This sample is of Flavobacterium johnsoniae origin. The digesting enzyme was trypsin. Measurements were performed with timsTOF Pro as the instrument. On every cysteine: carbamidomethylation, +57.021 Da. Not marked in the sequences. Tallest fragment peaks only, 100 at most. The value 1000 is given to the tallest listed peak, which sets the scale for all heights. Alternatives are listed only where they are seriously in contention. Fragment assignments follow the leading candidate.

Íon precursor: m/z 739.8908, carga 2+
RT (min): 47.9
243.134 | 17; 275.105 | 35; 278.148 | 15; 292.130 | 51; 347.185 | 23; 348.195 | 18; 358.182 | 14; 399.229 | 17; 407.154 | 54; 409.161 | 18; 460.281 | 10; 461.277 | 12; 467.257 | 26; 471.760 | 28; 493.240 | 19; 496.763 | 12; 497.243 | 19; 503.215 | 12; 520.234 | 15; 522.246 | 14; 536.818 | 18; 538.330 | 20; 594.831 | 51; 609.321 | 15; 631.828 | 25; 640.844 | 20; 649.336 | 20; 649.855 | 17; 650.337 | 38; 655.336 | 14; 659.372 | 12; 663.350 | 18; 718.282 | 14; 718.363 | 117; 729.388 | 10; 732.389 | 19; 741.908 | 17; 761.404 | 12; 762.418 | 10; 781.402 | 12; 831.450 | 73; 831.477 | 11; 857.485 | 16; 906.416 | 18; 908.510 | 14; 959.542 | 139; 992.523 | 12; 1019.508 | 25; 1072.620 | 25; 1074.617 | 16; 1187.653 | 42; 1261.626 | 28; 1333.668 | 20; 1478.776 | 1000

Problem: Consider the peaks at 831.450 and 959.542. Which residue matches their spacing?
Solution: Delta = 128.092; match: lysine (K) (residue mass 128.095).

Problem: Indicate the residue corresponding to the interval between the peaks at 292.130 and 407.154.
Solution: The residue matching the gap of 115.024 is aspartate (D), residue mass 115.027.

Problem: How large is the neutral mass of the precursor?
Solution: That works out to 1477.767 Da: (m/z − 1.00728) × 2.

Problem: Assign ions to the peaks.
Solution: {"y4+": 460.281, "y6+ +EE": 718.363, "y7+ +L": 831.450, "y8+ +K": 959.542, "y9+ +I": 1072.620, "y9++": 536.818, "y10+ +D": 1187.653, "b2+ +YQ": 292.130, "b3+ +D": 407.154, "b4+ +I": 520.234, "b6+ +KL": 761.404, "b8+ +EE": 1019.508, "b10+ +LE": 1261.626, "y8-NH3++": 471.760, "y11-NH3++": 649.855, "b2-NH3+": 275.105, "b4-NH3+": 503.215, "prec+": 1478.776}

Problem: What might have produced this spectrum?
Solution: YQDIKLEELEAK (near certain, 99%)

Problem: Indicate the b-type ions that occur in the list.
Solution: b2, b3, b4, b6, b8 and b10.

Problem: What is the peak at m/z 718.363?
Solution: m/z 718.363 is identified as y6+, representing the last 6 residues (EELEAK), charge 1+.

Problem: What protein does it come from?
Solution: Uncharacterized protein (SAMN05444388_11124, A0A1M5T826), residues 424 to 435.

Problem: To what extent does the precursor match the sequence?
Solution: Error +0.4 ppm vs. calculated m/z 739.8905.